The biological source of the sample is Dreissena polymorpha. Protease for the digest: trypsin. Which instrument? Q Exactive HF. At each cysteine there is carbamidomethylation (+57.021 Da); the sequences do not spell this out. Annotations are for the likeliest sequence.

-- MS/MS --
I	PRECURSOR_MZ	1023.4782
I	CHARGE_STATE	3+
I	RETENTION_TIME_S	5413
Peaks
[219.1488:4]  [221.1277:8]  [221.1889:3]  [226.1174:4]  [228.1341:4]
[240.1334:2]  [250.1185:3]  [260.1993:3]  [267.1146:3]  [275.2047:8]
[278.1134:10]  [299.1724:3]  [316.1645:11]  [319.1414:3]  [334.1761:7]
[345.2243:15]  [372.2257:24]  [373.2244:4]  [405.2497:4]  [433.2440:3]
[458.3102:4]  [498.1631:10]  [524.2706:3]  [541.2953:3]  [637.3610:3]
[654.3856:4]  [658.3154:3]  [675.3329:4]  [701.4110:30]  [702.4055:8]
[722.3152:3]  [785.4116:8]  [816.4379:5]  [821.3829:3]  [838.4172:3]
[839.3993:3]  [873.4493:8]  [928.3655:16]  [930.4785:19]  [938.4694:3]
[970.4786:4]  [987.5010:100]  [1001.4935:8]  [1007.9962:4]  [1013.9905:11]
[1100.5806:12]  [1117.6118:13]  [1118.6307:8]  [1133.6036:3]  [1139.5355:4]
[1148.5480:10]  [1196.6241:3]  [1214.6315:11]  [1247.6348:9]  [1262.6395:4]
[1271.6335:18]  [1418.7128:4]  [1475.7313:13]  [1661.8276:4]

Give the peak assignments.
345.2243 (y3), 458.3102 (y4), 701.4110 (y6), 816.4379 (y7), 873.4493 (y8), 930.4785 (y9), 987.5010 (y10), 1100.5806 (y11), 1214.6315 (y12), 1271.6335 (y13), 1418.7128 (y14), 1475.7313 (y15), 1661.8276 (y16), 334.1761 (b3), 433.2440 (b4), 675.3329 (b6), 838.4172 (b7), 970.4786 (y10-NH3), 1196.6241 (y12-H2O), 316.1645 (b3-H2O), 658.3154 (b6-NH3), 821.3829 (b7-NH3), 405.2497 (a4), 228.1341 (int(VQ)), 250.1185 (int(NY-CO)), 278.1134 (int(NY)), 319.1414 (int(FGN))

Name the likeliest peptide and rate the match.
VSFVQNYYNYEWGFGNIGGGDGWLGLR (prob. 99%)

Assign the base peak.
For m/z 987.5010, the assignment is y10: the last 10 residues (GGGDGWLGLR), charge 1+.

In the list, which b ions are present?
b3, b4, b6 and b7.

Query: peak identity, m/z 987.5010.
The ion y10 accounts for m/z 987.5010: the last 10 residues (GGGDGWLGLR), charge 1+.